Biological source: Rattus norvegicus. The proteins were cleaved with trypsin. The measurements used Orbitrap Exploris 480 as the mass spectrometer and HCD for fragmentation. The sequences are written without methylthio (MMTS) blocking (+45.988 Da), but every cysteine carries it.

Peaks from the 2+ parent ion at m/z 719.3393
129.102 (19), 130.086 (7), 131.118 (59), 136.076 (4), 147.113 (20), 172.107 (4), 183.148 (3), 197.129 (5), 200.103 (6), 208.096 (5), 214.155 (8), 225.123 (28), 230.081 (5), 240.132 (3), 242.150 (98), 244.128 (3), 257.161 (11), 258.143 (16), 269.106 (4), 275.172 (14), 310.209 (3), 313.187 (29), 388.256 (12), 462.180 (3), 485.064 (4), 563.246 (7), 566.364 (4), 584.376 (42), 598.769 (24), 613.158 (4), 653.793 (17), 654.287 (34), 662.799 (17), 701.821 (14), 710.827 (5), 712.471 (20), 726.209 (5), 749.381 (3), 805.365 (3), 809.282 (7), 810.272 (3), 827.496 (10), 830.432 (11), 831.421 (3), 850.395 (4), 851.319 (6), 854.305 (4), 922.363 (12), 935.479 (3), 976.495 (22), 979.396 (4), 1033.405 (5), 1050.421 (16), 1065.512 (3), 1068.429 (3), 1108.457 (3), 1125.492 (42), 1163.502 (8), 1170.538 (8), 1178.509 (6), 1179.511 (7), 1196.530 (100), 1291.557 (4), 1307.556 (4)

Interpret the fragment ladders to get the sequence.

The precursor's neutral mass is 1436.664 Da, given m/z 719.3393 and charge 2+.

y ladder as read from the C-terminus, with water plus a proton (19.018) as the base:
y1 147.113: +128.095 = K
y2 275.172: +128.059 = Q
y3 388.256: +113.084 = L/I
y5 584.376: +196.120 = a gap that could be P + V
y6 712.471: +128.095 = K
y7 827.496: +115.025 = D
y8 976.495: +148.999 = C(+45.99)
y9 1125.492: +148.997 = C(+45.99)
y10 1196.530: +71.038 = A
From: last y ion; to: whole peptide (MH+); difference: 241.14 = a gap that could be L/I + Q

b ladder (N-terminus first), start = proton (1.007):
b2 242.150: +241.143 = a gap that could be L/I + Q
b3 313.187: +71.037 = A
b4 462.180: +148.993 = C(+45.99)
b6 726.209: +264.029 = a gap that could be C(+45.99) + D
b7 854.305: +128.096 = K
b9 1050.421: +196.116 = a gap that could be P + V
b10 1163.502: +113.081 = L/I
b11 1291.557: +128.055 = Q
Last b -> MH+ - H2O (whole peptide): 128.10 = K

These steps get as far as [241.143]ACCDK[196.116]LQK, leaving the gaps open. Any L could be I.

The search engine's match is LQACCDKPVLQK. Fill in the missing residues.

LQ weighs 241.143, for the gap of 241.143.
PV weighs 196.121, for the gap of 196.116.
The peptide's calculated mass is 1436.665 Da.

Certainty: high, 99%
Ion assignments:
1196.53 y10
242.15 b2
584.38 y5
1125.49 y9
654.29 y11-NH3++
313.19 b3
225.12 b2-NH3
598.77 y10++
976.50 y8
147.11 y1
712.47 y6
129.10 y1-H2O
662.80 y11++
653.79 y11-H2O++
1050.42 b9
258.14 y2-NH3
275.17 y2
388.26 y3
257.16 y2-H2O
827.50 y7
1163.50 b10
214.16 a2
130.09 y1-NH3
563.25 y9++
1179.51 y10-NH3
1178.51 y10-H2O
200.10 internal QA
197.13 internal PV
726.21 b6
1033.41 b9-NH3
710.83 prec-NH3++
1291.56 b11
1307.56 y11-NH3
854.31 b7
485.06 internal ACCD
172.11 internal QA-CO
244.13 internal DK
1108.46 y9-NH3
462.18 b4